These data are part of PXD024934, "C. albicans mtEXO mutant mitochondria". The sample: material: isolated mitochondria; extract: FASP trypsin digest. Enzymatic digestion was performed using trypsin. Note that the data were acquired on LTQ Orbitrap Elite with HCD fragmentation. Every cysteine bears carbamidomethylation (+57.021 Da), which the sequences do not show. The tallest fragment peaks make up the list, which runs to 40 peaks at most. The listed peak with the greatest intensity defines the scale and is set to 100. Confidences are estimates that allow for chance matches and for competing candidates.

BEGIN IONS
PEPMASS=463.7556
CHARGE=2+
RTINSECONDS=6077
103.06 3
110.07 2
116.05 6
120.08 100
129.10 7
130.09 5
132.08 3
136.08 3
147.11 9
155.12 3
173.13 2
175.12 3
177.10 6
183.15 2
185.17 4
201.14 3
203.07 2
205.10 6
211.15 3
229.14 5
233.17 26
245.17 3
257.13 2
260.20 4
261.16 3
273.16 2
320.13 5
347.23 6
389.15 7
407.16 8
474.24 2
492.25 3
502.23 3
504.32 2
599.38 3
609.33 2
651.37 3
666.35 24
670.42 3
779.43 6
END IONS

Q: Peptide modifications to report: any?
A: Modifications to report: none.

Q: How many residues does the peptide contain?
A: Length: 8 residues.

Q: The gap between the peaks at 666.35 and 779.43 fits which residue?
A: A difference of 113.08 is observed; it matches leucine or isoleucine (L/I), residue mass 113.08.

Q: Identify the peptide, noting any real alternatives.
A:
#1 FLGFDSIK | 99%

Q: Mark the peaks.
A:
y1	147.11
y2	260.20
y3	347.23
y5	609.33
y6	666.35
y7	779.43
b2	261.16
y1-18	129.10
y1-17	130.09
a2	233.17
internal GF-28	177.10
internal DS	203.07
internal GF	205.10
internal GFD	320.13
internal GFDS	407.16
F immonium	120.08